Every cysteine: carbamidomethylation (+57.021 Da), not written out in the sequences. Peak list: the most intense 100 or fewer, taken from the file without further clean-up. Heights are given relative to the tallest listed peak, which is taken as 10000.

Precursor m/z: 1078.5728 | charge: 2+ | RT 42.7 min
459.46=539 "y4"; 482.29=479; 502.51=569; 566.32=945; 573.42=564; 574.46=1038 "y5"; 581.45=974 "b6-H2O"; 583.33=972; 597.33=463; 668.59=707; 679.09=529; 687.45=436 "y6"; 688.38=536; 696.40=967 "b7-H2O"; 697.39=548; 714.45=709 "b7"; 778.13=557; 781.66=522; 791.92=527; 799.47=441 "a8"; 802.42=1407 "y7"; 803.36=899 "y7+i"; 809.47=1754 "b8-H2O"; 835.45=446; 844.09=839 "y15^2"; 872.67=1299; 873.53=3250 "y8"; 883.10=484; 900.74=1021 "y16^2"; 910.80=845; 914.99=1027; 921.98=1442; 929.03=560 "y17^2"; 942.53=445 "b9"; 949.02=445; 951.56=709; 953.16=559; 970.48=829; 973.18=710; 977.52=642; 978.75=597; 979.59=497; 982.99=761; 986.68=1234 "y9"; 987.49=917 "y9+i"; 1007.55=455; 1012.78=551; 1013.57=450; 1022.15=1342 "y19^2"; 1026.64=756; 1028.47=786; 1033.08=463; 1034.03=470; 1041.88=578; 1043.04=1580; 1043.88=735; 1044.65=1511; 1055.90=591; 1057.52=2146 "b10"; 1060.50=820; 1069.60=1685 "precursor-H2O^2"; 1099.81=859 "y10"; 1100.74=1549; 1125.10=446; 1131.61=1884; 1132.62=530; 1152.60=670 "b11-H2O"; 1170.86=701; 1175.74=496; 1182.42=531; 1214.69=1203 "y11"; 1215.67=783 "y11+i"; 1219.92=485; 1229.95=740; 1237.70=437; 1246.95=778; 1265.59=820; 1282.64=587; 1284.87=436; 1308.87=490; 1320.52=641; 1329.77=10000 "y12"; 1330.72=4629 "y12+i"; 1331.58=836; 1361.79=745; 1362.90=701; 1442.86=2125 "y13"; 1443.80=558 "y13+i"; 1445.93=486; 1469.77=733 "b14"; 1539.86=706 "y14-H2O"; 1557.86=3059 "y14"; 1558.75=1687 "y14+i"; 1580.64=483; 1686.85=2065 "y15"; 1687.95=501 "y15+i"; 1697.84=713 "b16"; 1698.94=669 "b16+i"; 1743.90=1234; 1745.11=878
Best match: LSVGLEDIN(+0.98)DLIADLDQALK
Confidence: 0.99
Modified residues: deamidation on N9
Formula: C94H158N22O35
Monoisotopic mass: 2155.1260 Da
Intensity explained: 54%
Backbone bonds with an ion: 15 of 19
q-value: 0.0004
Observed mass: 2155.131 Da
Stretches of unproven order: S2-V3, Q17-K20

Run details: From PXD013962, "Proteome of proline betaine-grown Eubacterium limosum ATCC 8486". The biological source of the sample is Eubacterium limosum. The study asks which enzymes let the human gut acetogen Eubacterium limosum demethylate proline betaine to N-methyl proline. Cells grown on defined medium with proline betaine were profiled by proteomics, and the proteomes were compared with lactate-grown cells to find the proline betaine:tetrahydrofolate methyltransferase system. Sample details: strain: ATCC 8486; material: cells; medium: defined medium with 50 mM proline betaine; treatment: growth substrate proline betaine. Proteins were subjected to digestion with trypsin. These spectra were measured on Orbitrap Fusion. Fragment m/z values are accurate only to about 0.5.